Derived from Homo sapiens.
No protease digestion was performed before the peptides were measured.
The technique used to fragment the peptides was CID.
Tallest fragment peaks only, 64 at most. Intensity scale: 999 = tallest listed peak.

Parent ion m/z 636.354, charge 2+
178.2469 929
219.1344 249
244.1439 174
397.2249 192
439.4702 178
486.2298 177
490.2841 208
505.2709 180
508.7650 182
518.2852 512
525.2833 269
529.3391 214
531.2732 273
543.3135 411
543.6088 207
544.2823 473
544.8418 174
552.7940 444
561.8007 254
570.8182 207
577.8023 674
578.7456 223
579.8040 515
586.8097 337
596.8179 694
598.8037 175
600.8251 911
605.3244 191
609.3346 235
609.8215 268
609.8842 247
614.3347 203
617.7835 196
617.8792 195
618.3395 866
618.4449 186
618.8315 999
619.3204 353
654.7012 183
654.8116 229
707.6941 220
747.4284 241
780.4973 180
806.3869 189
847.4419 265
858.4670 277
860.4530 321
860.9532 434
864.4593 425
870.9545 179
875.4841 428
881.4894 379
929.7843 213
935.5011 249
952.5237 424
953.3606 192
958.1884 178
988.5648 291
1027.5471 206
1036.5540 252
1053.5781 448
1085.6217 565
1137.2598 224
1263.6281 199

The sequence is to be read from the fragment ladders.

Converting the precursor at m/z 636.354 (2+) to neutral mass gives 1270.693 Da.

Stepping through the y ions from the C-terminus, beginning from water plus a proton (19.018):
y2 219.1344: +200.1166 = a gap that could be L/I + S, or T + V
y(n) 490.2841: +271.1497 = an unresolved gap
y(n) 619.3204: +129.0363 = E
y(n) 747.4284: +128.1080 = K
y(n) 875.4841: +128.0557 = Q
y(n) 988.5648: +113.0807 = L/I
y(n) 1085.6217: +97.0569 = P
Remainder from the last y ion to MH+: 186.08 = W

b ions, from the N-terminus, starting at a proton (1.007):
b(n) 397.2249: +396.2176 = an unresolved gap
b(n) 525.2833: +128.0584 = Q
b(n) 881.4894: +356.2061 = an unresolved gap
b(n) 952.5237: +71.0343 = A
b(n) 1053.5781: +101.0544 = T
From the last b ion to the whole peptide (MH+, less water): 200.11 = a gap that could be L/I + S, or T + V

b 881.4894 plus y 490.2841 differs from the neutral mass plus two protons by 99.07 = V

These singly charged ions give only part of the sequence: WPLQKEVAT[200.1166]. Leu and Ile weigh the same, so both are written L.

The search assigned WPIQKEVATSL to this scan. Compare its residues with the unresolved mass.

200.1166 = SL (calculated 200.116)
Calculated mass 1270.692 Da; observed 1270.693 Da.

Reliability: 99%
Marked peaks:
y_2 219.13
b_3 397.22
y_5 490.28
b_9-H2O++ 518.29
b_4 525.28
y_10++ 543.31
b_10-H2O++ 561.80
y_6 619.32
y_7 747.43
y_8-NH3 858.47
b_7-NH3 864.46
y_8 875.48
b_7 881.49
b_8-NH3 935.50
b_8 952.52
y_9 988.56
b_9-NH3 1036.55
b_9 1053.58
y_10 1085.62